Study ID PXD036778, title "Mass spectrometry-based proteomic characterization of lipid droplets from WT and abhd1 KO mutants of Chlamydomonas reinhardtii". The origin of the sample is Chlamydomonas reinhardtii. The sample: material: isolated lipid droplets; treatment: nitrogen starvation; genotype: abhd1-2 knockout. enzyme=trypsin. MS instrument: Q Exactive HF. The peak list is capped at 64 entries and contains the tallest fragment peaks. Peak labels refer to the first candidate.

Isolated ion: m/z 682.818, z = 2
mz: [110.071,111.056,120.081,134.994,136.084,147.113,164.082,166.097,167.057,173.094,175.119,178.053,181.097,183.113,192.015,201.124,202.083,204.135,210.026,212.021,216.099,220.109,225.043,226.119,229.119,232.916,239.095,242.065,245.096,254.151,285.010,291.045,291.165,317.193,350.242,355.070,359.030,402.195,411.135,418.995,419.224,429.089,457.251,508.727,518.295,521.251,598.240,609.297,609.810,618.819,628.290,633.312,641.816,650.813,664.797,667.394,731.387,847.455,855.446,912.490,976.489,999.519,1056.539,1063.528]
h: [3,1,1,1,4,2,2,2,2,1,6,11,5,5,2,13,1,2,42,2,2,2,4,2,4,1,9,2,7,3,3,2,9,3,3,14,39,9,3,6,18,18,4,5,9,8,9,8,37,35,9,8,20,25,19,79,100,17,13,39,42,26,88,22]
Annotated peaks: 175.119 [y1+] | 181.097 [b2-CH4SO+] | 202.083 [int GSG] | 245.096 [b2+] | 317.193 [y3+] | 457.251 [y5-CH4SO+] | 521.251 [y5+] | 609.297 [y13++] | 667.394 [y7-CH4SO+] | 731.387 [y7+] | 912.490 [y10-CH4SO+] | 976.489 [y10+] | 999.519 [y11-CH4SO+] | 1056.539 [y12-CH4SO+] | 1063.528 [y11+]
Rank 1: M(ox)PGSGSTPLGM(ox)AAR, probability 0.99
Formula: C54H93N17O20S2; Monoisotopic mass: 1363.6224 Da; Explained intensity: 49%; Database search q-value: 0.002; From protein: Uncharacterized protein (CHLRE_11g482001v5, A0A2K3D8S7); Taxon: Chlamydomonas reinhardtii; Precursor neutral mass: 1363.621 Da; Residues the ladder does not order: G5-T7, P8-L9, G10-M11
Further peaks fit a co-eluting peptide: EVATNSELVQSGK (2+), giving 147.113 [y1+] | 204.135 [y2+] | 229.119 [b2+] | 291.165 [y3+] | 419.224 [y4+] | 518.295 [y5+] | 847.455 [y8+]